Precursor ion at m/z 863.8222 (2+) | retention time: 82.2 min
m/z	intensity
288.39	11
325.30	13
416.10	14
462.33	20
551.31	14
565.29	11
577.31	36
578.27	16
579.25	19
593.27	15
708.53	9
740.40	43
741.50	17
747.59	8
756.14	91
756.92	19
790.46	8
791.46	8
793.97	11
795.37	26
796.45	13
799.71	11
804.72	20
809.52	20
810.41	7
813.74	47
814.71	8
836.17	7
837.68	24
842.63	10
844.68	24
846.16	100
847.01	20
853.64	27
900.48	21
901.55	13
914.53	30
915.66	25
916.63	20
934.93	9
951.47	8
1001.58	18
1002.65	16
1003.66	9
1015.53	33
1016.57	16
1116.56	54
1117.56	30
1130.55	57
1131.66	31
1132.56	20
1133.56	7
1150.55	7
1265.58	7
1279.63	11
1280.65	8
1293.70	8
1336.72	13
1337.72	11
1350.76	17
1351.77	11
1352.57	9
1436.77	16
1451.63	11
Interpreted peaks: 462.33 is y3 +WEK, 577.31 is y4 +D, 740.40 is y5 +Y, 914.53 is y6 +C(pam), 1015.53 is y7 +T, 1130.55 is y8 +D, 1293.70 is y9 +Y, 1350.76 is y10 +G, 756.14 is y11++ +C(cam), 1150.55 is b9, 1265.58 is b10 +D, 1451.63 is b11 +W, 790.46 is y12-H2O++, 579.25 is b5-H2O, 795.37 is b7-H2O, 578.27 is y4 isotope, 741.50 is y5 isotope, 796.45 is b7-H2O isotope, 1016.57 is y7 isotope, 1131.66 is y8 isotope, 1351.77 is y10 isotope
Peptide candidates: {"ESC(cam)GYDTC(pam)YDWEK": 0.75, "something unlisted": 0.25}
Neutral mass: 1725.630 Da

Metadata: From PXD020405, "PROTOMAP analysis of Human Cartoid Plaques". Species: Homo sapiens. Sample conditions: material: carotid atherosclerotic plaque tissue; clinical group: carotid atherosclerosis; method: SDS-PAGE in-gel tryptic digest, label-free LC-MS/MS; fraction: gel band 4. Proteolysis: trypsin. Fragmentation was carried out by CID. Expect fragment mass errors of up to 0.5 m/z.